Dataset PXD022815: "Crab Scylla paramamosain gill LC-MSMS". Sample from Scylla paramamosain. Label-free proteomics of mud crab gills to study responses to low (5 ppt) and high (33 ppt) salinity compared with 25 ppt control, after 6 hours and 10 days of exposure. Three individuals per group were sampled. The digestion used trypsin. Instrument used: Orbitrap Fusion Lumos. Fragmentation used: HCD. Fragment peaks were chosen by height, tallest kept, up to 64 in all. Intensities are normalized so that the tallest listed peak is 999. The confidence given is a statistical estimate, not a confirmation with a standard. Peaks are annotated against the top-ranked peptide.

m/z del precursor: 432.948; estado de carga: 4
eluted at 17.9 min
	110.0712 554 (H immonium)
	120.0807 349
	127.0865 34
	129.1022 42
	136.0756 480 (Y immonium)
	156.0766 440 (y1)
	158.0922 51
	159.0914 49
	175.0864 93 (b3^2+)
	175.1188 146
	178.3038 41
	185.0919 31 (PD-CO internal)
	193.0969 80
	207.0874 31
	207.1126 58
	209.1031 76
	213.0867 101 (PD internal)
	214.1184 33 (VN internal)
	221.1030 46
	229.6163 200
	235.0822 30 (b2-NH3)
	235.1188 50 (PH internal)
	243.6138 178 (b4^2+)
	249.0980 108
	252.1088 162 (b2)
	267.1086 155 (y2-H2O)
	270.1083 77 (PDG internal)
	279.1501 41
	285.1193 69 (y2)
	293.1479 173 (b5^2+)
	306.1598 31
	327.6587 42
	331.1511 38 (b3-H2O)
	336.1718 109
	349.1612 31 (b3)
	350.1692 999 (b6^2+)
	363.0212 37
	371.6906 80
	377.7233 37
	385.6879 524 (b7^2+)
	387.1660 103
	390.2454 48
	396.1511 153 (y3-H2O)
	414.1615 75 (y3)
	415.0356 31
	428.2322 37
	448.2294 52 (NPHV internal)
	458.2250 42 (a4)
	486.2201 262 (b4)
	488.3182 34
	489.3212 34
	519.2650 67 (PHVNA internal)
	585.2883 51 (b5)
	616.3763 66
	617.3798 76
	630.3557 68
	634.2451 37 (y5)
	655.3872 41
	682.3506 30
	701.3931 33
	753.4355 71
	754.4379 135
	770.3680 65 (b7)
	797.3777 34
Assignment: HNPHVNALPDGYEEH
Probability correct: 99%
Calculated monoisotopic mass: 1727.7652 Da | Bond coverage: 10 of 14 | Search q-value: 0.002 | Taxon: Scylla paramamosain | Neutral mass: 1727.763 Da